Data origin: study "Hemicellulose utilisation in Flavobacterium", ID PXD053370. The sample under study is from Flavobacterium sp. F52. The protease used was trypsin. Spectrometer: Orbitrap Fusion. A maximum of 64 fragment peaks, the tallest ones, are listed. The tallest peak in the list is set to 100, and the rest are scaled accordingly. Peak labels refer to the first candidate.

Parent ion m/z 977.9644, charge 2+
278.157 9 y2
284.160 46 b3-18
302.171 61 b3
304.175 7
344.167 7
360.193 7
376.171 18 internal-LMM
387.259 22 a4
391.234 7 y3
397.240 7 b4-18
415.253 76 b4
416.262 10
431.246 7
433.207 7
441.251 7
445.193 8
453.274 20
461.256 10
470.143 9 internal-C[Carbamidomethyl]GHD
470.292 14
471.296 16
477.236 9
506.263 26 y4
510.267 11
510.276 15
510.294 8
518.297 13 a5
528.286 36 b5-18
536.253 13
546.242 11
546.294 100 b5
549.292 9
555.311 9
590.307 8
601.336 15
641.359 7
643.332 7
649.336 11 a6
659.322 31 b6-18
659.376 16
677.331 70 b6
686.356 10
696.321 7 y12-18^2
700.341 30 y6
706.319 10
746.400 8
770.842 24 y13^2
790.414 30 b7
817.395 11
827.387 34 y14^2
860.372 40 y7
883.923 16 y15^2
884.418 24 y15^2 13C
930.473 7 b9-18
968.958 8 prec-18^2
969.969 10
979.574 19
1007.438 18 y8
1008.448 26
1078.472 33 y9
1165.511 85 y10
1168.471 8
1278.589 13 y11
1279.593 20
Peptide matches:
  STLLMMISAFC[Carbamidomethyl]GHDLMK, probability 99%
PTMs: carbamidomethylation on C11 | Share of listed intensity explained: 70% | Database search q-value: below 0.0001 | Residues whose order the peaks leave open: S1-T2, G12-H13, M16-K17